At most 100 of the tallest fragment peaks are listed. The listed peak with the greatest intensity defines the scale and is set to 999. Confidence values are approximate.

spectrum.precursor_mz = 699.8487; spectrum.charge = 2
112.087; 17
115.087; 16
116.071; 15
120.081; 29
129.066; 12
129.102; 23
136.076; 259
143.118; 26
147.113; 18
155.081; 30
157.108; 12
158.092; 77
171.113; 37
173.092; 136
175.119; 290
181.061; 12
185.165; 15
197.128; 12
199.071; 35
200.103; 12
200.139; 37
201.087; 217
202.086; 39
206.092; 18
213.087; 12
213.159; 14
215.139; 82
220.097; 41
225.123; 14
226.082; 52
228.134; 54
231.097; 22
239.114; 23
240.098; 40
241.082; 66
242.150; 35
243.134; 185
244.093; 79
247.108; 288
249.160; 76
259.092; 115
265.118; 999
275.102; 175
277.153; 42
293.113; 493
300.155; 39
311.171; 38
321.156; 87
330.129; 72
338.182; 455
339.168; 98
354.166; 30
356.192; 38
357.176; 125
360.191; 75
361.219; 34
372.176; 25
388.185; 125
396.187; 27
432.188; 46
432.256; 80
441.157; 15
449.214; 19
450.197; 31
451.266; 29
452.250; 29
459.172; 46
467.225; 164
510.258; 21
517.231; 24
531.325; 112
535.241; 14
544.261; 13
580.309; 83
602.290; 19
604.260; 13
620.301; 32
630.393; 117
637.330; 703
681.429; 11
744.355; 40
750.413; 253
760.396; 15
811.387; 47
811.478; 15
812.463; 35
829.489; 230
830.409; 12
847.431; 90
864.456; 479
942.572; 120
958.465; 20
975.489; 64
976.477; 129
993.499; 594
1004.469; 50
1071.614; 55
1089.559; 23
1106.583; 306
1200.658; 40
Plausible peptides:
1. EYIENLGIEYR 0.99
Calculated monoisotopic mass: 1397.6827 Da
Precursor mass error: +0.1 ppm
Matched intensity: 71%
Bond coverage: 9 of 10
Precursor neutral mass: 1397.683 Da
Ion assignments: 175.119 (y1) | 338.182 (y2) | 467.225 (y3) | 580.309 (y4) | 637.330 (y5) | 750.413 (y6) | 864.456 (y7) | 993.499 (y8) | 1106.583 (y9) | 293.113 (b2) | 535.241 (b4) | 157.108 (y1-H2O) | 158.092 (y1-NH3) | 321.156 (y2-NH3) | 449.214 (y3-H2O) | 450.197 (y3-NH3) | 620.301 (y5-NH3) | 847.431 (y7-NH3) | 975.489 (y8-H2O) | 976.477 (y8-NH3) | 1089.559 (y9-NH3) | 275.102 (b2-H2O) | 388.185 (b3-H2O) | 517.231 (b4-H2O) | 744.355 (b6-H2O) | 265.118 (a2) | 143.118 (internal-LG-CO) | 171.113 (internal-LG) | 200.139 (internal-NL-CO) | 215.139 (internal-IE-CO) | 225.123 (internal-IE-H2O) | 226.082 (internal-EN-H2O) | 228.134 (internal-NL) | 243.134 (internal-IE) | 244.093 (internal-EN) | 249.160 (internal-YI-CO) | 277.153 (internal-YI) | 300.155 (internal-GIE) | 339.168 (internal-IEN-H2O) | 357.176 (internal-IEN) | 112.087 (imm. R-NH3) | 136.076 (imm. Y)

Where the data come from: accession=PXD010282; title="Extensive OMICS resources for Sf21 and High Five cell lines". Organisms in this study: Spodoptera frugiperda and Trichoplusia ni. Recorded for this sample: strain: Sf21; material: cells; extract: tryptic peptides, high pH reversed-phase prefractionated; method: MaxQuant Andromeda peak list, HCD FTMS. The peptides result from digestion with trypsin. Charge deconvolution was applied to those fragments whose charge was readable.